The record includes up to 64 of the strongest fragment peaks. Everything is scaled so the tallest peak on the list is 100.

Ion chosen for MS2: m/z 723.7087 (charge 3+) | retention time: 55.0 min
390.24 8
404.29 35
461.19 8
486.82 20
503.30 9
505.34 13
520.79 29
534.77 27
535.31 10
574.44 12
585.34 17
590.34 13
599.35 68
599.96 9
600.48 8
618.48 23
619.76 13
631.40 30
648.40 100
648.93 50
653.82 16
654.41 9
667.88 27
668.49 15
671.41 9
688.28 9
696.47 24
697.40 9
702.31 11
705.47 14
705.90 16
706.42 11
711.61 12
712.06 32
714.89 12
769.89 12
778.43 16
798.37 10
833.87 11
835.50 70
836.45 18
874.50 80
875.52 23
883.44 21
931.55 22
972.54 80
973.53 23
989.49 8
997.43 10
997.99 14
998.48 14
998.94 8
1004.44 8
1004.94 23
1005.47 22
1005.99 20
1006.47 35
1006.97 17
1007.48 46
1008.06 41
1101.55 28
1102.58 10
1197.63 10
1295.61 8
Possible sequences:
  (+304.21)-VGIGQDGHEHGFQLSQR (50%)
  (+304.21)-VGIGQDGHEHGFQISQR (50%)
Interpreted peaks under the best match:
390.24: y(3)
404.29: b(1)
461.19: b(2)
486.82: y(8)^2+
503.30: y(4)
534.77: b(8)^2+
574.44: b(3)
590.34: b(9)-18^2+
599.35: b(9)^2+
619.76: y(10)^2+
631.40: y(5) or b(4)
648.40: y(11)^2+
667.88: b(10)^2+
696.47: b(11)^2+
705.90: y(12)^2+
769.89: y(13)^2+ or b(12)^2+
778.43: y(6)
798.37: y(14)^2+
833.87: b(13)^2+
835.50: y(7)
836.45: y(7) isotope
874.50: b(6)
875.52: b(6) isotope
883.44: y(16)^2+
931.55: b(7)
972.54: y(8)
973.53: y(8) isotope
998.48: b(16)^2+
1101.55: y(9)
1102.58: y(9) isotope
1197.63: b(9)
1295.61: y(11)

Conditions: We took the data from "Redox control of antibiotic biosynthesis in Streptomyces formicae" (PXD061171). The sample derives from Streptomyces formicae. The sample: material: whole-cell biomass; medium: SFM agar; time: 5 days growth. Enzymatic digestion was performed using trypsin. Mass spectrometer: Orbitrap Eclipse. Fragmentation method: CID. Fragment masses are of low resolution, good to about 0.5 m/z.